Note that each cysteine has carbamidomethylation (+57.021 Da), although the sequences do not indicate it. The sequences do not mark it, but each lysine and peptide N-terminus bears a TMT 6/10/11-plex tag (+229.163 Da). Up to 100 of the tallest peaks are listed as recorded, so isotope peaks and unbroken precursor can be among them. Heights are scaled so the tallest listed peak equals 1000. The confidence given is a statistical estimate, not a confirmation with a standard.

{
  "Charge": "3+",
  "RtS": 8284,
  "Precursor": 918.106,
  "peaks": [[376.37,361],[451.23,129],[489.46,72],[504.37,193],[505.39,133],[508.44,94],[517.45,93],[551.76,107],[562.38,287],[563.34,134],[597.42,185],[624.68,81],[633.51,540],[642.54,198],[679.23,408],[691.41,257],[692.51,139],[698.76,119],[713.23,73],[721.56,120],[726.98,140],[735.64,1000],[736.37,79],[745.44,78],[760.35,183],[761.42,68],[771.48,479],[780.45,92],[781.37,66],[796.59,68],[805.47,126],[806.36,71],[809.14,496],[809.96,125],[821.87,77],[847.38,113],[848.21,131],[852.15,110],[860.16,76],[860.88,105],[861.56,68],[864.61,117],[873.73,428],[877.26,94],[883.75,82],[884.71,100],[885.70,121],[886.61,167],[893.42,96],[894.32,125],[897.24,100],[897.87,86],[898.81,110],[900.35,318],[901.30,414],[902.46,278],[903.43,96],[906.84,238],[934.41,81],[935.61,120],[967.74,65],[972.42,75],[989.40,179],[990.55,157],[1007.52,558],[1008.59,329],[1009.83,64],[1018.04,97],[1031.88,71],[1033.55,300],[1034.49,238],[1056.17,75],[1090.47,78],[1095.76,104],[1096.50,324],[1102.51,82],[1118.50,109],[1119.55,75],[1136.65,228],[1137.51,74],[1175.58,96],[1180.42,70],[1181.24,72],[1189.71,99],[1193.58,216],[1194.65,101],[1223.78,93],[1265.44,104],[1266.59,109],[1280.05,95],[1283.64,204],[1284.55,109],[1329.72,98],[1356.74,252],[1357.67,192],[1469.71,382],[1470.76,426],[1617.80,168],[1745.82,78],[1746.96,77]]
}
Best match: SESNLSSVCYIFESNN[+0.9840]EGEK, probability 50%; alternatively SESNLSSVCYIFESN[+0.9840]NEGEK, probability 45%
The peaks do not settle the modification site.
Species: Homo sapiens
Fragment matches for the first candidate: 376.37 -> y1, 504.37 -> y7²⁺, 505.39 -> y2, 562.38 -> y3, 563.34 -> y3 isotope, 642.54 -> y9²⁺, 679.23 -> b10²⁺, 691.41 -> y4, 692.51 -> y4 isotope, 698.76 -> y10²⁺, 735.64 -> b11²⁺, 760.35 -> b5, 761.42 -> b5 isotope, 771.48 -> y11-H2O²⁺, 780.45 -> y11²⁺, 809.14 -> b12²⁺, 847.38 -> b6, 860.88 -> y12²⁺, 864.61 -> b13-H2O²⁺, 873.73 -> b13²⁺, 934.41 -> b7, 1007.52 -> y7, 1008.59 -> y7 isotope, 1033.55 -> b8, 1034.49 -> b8 isotope, 1118.50 -> y8-H2O, 1136.65 -> y8, 1137.51 -> y8 isotope, 1175.58 -> b9-H2O, 1193.58 -> b9, 1194.65 -> b9 isotope, 1266.59 -> y9-NH3, 1283.64 -> y9, 1284.55 -> y9 isotope, 1356.74 -> b10, 1357.67 -> b10 isotope, 1469.71 -> b11, 1470.76 -> b11 isotope, 1745.82 -> b13, 1746.96 -> b13 isotope

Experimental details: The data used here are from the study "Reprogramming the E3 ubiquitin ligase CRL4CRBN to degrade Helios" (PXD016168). The sample was prepared from Homo sapiens. Sample details: run type: fraction series; strain: Jurkat; material: cells; health: T-cell acute lymphoblastic leukemia cell line; time: 4 hours; tmt channels: vehicle (DMSO) x3, ALV1 1 µM, ALV2 1 µM; fraction: 9. The proteins had been digested by trypsin. Spectra were recorded on Orbitrap Fusion Lumos using CID fragmentation. Fragments were measured at unit resolution, so match them within 0.5 m/z.